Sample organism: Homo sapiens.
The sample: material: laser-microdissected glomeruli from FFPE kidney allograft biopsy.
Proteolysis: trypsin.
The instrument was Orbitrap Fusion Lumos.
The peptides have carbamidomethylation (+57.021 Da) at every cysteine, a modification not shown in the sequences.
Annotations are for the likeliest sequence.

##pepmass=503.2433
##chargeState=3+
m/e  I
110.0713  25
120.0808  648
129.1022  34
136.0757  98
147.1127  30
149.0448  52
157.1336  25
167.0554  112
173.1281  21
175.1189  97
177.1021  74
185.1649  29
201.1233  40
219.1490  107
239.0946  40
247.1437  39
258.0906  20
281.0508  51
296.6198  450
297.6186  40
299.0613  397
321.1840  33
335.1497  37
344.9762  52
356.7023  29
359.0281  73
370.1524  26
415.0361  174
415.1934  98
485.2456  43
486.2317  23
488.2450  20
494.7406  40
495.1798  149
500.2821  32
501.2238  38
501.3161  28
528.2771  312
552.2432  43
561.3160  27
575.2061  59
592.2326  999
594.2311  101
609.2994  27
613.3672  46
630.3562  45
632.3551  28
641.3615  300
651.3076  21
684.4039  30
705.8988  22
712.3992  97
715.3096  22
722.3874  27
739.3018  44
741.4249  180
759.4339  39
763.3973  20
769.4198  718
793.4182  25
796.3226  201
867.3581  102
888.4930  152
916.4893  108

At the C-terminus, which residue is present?
Arginine (R).

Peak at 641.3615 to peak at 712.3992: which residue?
The spacing of 71.0377 matches alanine (A), whose residue mass is 71.0371.

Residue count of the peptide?
Its length is 12 residues.

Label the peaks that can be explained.
592.2326 is y4; 769.4198 is b7; 120.0808 is imm(F); 296.6198 is y4^2; 528.2771 is b4; 641.3615 is b5; 796.3226 is y6; 741.4249 is a7; 888.4930 is a8; 495.1798 is y3; 916.4893 is b8; 867.3581 is y7; 415.1934 is b3; 712.3992 is b6; 175.1189 is y1; 575.2061 is y4-NH3; 613.3672 is a5; 739.3018 is y5; 335.1497 is y2; 321.1840 is b5^2; 500.2821 is a4; 684.4039 is a6; 356.7023 is b6^2; 370.1524 is y5^2; 258.0906 is int(PC)

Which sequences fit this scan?
- REEILAGFPCCR (99%)

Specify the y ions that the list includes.
y1, y2, y3, y4, y5, y6 and y7.

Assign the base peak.
For m/z 592.2326, the assignment is y4: the last 4 residues (PCCR), charge 1+.

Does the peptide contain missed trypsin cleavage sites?
missed=1; after R1.

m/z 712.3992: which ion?
At m/z 712.3992: b6, corresponding to the first 6 residues (REEILA), charge 1+.